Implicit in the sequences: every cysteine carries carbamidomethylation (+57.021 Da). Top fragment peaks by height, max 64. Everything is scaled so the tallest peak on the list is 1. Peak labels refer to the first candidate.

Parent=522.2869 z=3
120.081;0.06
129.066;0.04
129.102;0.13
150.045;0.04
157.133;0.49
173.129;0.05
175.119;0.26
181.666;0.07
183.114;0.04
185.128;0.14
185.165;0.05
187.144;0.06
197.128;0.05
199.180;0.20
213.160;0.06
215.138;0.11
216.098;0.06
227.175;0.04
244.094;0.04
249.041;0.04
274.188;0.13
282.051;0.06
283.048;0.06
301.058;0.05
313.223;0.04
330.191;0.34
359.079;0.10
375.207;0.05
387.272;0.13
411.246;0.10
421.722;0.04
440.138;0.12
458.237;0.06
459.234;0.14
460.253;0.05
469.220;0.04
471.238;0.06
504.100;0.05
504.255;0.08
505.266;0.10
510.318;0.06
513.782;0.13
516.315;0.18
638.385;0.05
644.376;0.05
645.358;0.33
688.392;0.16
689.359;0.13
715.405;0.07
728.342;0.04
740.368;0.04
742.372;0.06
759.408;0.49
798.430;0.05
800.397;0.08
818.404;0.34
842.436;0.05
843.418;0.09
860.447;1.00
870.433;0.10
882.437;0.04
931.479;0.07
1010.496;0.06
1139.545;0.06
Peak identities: 175.119 y1 +R, 274.188 y2 +V, 411.246 y3 +H, 510.318 y4 +V, 638.385 y5 +Q, 882.437 y7 +DE, 1010.496 y9 +GA, 1139.545 y10 +E, 313.223 b3 +KAI, 798.430 b8, 375.207 y6-H2O(2+), 183.114 b2-NH3
Candidates:
#1 KAILEGADEQVHVR (fairly confident, 90%)
Mods: none
Elemental formula: C67H113N21O22
Precursor error: +1.3 ppm
Bonds covered: 10 of 13
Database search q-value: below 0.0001
Source protein: UvrABC system protein A (uvrA, P9WQK7)
Location: 352-365
Neutral mass: 1563.839 Da
Stretches of unproven order: K1-I3, G6-A7

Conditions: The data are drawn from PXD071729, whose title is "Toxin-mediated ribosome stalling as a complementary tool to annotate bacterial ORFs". Species: Mycobacterium tuberculosis H37Rv. The peptides come from proteins digested with trypsin. Instrument for these spectra: Orbitrap Eclipse.